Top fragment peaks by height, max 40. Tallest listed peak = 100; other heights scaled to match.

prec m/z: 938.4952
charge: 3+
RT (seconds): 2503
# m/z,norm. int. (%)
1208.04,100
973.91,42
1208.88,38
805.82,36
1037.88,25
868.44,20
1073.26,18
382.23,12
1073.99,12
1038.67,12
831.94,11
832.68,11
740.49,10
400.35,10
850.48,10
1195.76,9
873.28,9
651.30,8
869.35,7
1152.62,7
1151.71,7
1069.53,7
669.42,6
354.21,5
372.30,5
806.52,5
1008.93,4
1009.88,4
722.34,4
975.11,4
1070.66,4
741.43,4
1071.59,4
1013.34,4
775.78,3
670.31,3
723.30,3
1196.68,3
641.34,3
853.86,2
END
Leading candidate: GATGLP[+15.9949]GVAGAP[+15.9949]GLP[+15.9949]GPRGIP[+15.9949]GPAGAAGATGAR
Posterior probability: 35%
Could also be: n/a
Interpreted peaks: y13+ (1069.53), y18++ (775.78), y19++ (831.94), y22++ (973.91), y24++ (1037.88), y25++ (1073.26), y28++ (1208.04), y28+++ (805.82), b5+ (400.35), b8+ (669.42), b9+ (740.49), b11+ (868.44), b14+ (1151.71), b20++ (873.28), b5-H2O+ (382.23), b11-H2O+ (850.48), a5+ (372.30), b8+ isotope (670.31), b9+ isotope (741.43), b11+ isotope (869.35)

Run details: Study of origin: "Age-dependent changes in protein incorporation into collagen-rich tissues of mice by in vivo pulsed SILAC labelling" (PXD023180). The sample was taken from Mus musculus. Sample conditions: treatment: pulsed SILAC heavy lysine diet. enzyme=trypsin. Which fragmentation method? CID. Fragment m/z values are accurate only to about 0.5.